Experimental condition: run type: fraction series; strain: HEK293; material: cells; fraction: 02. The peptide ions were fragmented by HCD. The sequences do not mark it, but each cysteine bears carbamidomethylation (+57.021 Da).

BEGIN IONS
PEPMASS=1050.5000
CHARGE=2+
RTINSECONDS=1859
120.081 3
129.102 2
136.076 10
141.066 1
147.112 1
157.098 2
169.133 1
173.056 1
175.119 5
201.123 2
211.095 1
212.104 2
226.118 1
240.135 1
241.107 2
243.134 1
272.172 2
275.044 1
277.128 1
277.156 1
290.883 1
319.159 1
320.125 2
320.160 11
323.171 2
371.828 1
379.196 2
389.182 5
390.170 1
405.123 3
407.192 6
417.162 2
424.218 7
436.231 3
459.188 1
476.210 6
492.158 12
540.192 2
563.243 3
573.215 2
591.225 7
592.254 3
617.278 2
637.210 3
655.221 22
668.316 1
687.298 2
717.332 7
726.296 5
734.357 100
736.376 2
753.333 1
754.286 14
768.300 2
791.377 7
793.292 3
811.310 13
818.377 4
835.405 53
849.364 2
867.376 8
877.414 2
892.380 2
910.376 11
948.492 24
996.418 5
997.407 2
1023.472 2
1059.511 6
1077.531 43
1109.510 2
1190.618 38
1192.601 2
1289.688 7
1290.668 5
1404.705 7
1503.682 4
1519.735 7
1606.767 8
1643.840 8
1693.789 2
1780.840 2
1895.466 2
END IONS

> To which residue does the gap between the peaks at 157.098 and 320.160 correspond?
That is a gap of 163.062, so it matches tyrosine (Y) (residue mass 163.063).

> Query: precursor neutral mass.
Mass (neutral) 2098.985 Da, computed as (m/z − 1.00728) × 2.

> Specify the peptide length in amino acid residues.
18 residues.

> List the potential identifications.
[Carbamyl]-LYSSSDDVIELTPSNFNR (very strong, 99%)

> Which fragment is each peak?
Imm-F at 120.08, a1 at 129.10, Imm-Y at 136.08, b1 at 157.10, y1 at 175.12, internal-IE at 243.13, b2 at 320.16, a3 at 379.20, b3-H2O at 389.18, internal-SSDD at 405.12, b3 at 407.19, internal-SDDV at 417.16, y3 at 436.23, b4-H2O at 476.21, b5-H2O at 563.24, y6-NH3 at 717.33, y6 at 734.36, b7-H2O at 793.29, b7 at 811.31, y7-NH3 at 818.38, y7 at 835.41, b8-H2O at 892.38, b8 at 910.38, y8 at 948.49, b9 at 1023.47, y9-H2O at 1059.51, y9 at 1077.53, y10 at 1190.62, y11 at 1289.69, y12 at 1404.71, y13 at 1519.74, y14 at 1606.77, y15 at 1693.79, y16 at 1780.84

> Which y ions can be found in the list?
y1, y3, y6, y7, y8, y9, y10, y11, y12, y13, y14, y15 and y16.